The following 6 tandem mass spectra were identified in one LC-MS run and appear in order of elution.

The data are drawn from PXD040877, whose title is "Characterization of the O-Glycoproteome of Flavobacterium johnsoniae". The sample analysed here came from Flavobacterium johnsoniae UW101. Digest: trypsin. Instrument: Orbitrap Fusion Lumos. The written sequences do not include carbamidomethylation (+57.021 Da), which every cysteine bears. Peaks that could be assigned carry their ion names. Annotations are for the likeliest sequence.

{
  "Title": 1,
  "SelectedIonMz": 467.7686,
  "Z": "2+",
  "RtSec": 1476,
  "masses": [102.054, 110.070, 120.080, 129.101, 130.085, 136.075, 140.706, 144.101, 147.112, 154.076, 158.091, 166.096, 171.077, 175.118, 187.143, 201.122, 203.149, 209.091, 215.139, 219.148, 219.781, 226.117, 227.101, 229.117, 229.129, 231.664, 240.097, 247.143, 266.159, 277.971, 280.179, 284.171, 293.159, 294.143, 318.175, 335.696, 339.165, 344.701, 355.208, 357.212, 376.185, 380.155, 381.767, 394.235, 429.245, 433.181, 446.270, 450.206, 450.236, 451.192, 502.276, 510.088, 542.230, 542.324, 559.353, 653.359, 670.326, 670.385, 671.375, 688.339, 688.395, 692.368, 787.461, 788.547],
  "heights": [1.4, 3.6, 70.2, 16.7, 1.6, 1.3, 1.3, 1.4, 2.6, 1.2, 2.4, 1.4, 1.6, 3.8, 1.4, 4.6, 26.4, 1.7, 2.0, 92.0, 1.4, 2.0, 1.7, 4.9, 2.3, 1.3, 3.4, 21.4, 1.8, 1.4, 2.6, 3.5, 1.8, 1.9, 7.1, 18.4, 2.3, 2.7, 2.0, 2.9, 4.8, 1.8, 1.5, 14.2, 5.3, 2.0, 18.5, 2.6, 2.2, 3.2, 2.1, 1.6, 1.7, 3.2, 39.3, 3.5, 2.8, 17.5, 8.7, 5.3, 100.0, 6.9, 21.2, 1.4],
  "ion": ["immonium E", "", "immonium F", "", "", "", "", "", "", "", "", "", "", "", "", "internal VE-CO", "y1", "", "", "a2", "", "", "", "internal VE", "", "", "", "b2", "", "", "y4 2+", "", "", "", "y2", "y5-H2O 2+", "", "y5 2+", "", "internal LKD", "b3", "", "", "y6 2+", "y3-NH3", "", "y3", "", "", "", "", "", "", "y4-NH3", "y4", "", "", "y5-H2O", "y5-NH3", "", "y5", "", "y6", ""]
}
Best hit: FVELKDR[+28.0313] [0.85]; FVELK[+28.0313]DR [0.05]
The fragments leave the site open.

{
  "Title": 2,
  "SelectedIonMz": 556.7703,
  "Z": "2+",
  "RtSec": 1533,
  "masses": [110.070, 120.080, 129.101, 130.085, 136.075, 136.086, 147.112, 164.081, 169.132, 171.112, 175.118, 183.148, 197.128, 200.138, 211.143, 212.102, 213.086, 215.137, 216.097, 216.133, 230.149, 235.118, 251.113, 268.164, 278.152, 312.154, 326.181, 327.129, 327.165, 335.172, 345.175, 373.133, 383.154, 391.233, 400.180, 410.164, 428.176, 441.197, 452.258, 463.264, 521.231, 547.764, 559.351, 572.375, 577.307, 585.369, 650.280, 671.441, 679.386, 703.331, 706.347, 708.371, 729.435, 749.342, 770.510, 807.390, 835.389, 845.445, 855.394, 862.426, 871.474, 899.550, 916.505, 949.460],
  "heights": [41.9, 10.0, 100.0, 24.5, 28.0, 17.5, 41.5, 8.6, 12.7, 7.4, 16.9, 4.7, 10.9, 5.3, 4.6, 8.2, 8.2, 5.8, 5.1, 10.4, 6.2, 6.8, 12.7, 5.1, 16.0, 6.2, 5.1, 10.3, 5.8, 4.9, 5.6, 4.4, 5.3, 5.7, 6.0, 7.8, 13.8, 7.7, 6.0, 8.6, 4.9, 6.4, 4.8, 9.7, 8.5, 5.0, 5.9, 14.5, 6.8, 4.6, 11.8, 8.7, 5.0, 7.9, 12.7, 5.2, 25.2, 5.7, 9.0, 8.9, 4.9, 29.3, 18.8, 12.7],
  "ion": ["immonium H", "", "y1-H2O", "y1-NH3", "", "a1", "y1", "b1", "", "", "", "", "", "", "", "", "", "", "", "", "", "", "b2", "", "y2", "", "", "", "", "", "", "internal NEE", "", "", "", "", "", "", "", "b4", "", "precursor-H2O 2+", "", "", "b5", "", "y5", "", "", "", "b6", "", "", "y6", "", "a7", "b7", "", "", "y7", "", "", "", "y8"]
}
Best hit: [+26.0157]-HSLVNEEMK [0.85]

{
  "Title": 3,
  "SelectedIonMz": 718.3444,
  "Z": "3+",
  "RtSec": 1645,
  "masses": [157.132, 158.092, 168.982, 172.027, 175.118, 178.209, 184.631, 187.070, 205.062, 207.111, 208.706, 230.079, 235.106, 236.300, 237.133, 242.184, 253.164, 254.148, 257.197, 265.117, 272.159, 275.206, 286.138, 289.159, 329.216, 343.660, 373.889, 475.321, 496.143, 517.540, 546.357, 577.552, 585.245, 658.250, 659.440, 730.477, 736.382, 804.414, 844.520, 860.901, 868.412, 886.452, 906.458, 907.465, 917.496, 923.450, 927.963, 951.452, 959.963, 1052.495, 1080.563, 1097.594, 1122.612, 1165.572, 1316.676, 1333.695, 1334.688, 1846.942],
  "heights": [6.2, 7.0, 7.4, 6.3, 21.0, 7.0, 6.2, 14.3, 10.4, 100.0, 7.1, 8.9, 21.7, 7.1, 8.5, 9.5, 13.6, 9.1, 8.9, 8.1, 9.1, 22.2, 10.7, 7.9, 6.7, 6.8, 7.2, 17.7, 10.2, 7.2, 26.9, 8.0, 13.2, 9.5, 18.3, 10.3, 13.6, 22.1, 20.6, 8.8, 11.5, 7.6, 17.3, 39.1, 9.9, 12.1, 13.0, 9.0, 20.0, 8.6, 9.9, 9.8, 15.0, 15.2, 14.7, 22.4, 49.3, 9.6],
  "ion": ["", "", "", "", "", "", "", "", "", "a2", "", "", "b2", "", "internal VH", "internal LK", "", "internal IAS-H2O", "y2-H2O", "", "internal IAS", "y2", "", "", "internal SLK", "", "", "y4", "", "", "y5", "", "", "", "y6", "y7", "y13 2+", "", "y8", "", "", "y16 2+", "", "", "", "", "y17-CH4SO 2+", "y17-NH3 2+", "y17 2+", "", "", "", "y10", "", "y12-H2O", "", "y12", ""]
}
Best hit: AYM[+15.9949]NSVHPDYN[+0.9840]NAIASLKK [0.95]

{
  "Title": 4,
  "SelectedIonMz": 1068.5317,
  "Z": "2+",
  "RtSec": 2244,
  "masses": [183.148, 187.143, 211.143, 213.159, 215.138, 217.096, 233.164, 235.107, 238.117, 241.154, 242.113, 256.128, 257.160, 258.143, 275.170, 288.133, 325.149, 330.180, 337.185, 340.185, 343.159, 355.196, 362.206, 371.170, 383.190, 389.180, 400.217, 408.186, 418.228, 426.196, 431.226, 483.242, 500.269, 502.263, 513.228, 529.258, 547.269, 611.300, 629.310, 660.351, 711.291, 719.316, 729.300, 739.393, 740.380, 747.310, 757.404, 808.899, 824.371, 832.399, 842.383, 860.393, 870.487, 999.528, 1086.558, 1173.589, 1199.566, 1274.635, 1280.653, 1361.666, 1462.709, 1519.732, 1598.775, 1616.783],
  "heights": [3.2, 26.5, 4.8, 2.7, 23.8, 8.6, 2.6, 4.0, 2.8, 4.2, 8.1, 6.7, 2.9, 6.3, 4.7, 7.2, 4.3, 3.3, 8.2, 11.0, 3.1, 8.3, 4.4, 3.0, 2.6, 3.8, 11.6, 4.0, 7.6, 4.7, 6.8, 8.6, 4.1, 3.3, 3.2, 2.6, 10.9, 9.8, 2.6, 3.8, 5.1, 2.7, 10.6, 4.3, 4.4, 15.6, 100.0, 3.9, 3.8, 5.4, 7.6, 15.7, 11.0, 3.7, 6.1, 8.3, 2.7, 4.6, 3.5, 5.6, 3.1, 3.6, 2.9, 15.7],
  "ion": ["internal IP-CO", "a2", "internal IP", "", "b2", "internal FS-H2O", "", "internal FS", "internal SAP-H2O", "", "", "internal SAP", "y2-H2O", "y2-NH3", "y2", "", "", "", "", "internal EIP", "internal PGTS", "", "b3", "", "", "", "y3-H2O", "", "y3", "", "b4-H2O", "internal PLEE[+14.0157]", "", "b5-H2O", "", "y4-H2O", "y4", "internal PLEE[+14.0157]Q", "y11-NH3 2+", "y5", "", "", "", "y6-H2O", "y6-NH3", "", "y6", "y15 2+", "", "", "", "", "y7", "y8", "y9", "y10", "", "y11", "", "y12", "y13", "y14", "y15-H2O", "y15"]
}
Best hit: TLFSAPGTSTSSEIPLEE[+14.0157]QK [0.90]

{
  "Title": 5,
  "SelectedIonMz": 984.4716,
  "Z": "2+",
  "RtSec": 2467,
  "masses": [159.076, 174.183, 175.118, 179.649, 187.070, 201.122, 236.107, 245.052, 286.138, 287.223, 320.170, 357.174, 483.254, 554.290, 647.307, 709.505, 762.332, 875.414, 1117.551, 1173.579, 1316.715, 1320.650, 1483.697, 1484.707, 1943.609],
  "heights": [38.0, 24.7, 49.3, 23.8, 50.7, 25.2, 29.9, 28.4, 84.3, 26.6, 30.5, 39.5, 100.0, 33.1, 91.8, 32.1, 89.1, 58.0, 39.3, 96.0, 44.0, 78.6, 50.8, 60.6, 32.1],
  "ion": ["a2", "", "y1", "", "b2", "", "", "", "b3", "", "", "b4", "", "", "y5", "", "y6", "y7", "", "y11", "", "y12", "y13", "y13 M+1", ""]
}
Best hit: DAVAQYFGGALIN[+0.9840]QTENR [0.90]; DAVAQYFGGALINQTEN[+0.9840]R [0.10]
The fragments leave the site open.

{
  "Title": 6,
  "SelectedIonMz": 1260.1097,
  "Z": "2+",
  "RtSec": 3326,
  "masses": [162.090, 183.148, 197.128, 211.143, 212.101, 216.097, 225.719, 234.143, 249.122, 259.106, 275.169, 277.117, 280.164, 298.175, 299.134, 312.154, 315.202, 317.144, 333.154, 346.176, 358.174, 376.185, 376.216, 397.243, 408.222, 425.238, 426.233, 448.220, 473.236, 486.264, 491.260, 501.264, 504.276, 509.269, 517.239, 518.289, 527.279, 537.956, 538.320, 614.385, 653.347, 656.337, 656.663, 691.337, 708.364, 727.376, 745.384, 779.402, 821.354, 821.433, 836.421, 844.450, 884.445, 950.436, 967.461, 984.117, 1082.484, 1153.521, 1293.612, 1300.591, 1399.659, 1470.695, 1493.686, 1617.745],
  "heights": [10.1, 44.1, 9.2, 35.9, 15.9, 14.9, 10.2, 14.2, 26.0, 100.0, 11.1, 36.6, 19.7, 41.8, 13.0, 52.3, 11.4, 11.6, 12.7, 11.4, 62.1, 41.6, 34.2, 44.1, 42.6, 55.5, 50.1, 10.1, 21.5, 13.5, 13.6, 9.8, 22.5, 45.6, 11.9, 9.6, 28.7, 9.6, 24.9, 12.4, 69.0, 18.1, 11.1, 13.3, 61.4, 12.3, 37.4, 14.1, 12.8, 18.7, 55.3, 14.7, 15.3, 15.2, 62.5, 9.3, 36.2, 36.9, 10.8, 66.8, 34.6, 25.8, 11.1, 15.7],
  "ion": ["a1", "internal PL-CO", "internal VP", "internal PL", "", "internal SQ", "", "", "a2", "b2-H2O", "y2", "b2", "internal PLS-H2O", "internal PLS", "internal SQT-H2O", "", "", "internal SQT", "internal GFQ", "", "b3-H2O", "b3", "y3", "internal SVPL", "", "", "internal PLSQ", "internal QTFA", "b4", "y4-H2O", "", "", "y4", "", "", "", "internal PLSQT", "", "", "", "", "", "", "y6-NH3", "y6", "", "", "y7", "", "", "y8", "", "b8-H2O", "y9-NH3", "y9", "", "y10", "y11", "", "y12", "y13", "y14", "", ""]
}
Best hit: [+26.0157]-YSVPLSQTFAVFADMGAGFQTQK [0.90]